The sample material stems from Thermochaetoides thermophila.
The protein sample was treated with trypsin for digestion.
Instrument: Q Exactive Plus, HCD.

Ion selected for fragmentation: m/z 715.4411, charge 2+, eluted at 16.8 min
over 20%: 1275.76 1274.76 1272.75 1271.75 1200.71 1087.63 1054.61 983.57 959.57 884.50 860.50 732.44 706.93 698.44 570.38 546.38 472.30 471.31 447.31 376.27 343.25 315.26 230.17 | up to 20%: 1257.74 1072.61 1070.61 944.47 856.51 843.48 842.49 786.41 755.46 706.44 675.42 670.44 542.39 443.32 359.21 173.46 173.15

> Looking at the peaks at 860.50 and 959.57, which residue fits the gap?
Taking the difference yields 99.07, in agreement with valine (V), residue mass 99.07.

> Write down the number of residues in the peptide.
Residues: 9.

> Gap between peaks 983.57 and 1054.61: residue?
The gap is 71.04, which matches alanine (A), residue mass 71.04.

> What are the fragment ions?
* 376.27 = y1
* 447.31 = y2
* 546.38 = y3
* 675.42 = y4
* 732.44 = y5
* 860.50 = y6
* 959.57 = y7
* 1087.63 = y8
* 343.25 = b1
* 471.31 = b2
* 570.38 = b3
* 698.44 = b4
* 755.46 = b5
* 884.50 = b6
* 983.57 = b7
* 1054.61 = b8
* 842.49 = y6-H2O
* 843.48 = y6-NH3
* 1070.61 = y8-NH3
* 315.26 = a1
* 443.32 = a2
* 542.39 = a3
* 670.44 = a4
* 856.51 = a6
* 706.44 = prec-H2O++
* 706.93 = prec-NH3++
* 230.17 = whole tag

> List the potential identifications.
1) (+229.16)-LQVQGEVAK(+229.16): 99%

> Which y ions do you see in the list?
y1, y2, y3, y4, y5, y6, y7 and y8.

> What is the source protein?
Mitochondrial aspartate-glutamate transporter AGC1 (CTHT_0052990, G0SDU1, Chaetomium thermophilum), residues 470 to 478.

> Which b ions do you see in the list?
b1, b2, b3, b4, b5, b6, b7 and b8.